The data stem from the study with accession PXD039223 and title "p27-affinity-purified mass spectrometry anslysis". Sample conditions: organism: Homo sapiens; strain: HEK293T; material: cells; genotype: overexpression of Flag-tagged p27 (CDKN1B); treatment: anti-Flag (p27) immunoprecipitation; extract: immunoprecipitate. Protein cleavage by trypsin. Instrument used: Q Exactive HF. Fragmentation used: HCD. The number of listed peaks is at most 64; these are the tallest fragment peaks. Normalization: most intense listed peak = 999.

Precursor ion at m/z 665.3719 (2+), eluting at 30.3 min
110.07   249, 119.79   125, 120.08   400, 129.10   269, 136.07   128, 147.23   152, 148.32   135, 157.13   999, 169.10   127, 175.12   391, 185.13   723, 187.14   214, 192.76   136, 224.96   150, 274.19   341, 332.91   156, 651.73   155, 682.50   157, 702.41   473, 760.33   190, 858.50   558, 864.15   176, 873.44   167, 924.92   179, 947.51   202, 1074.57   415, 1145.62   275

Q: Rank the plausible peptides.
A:
1. ALASEGVSVIEVR (99%)

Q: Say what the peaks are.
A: 157.13 -> a2+; 185.13 -> b2+; 858.50 -> y8+; 702.41 -> y6+; 1074.57 -> y10+; 175.12 -> y1+; 274.19 -> y2+; 1145.62 -> y11+

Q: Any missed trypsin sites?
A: No.

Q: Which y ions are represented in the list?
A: y1, y2, y6, y8, y10 and y11.

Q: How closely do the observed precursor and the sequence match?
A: Against the calculated m/z of 665.3723, the error is -0.6 ppm.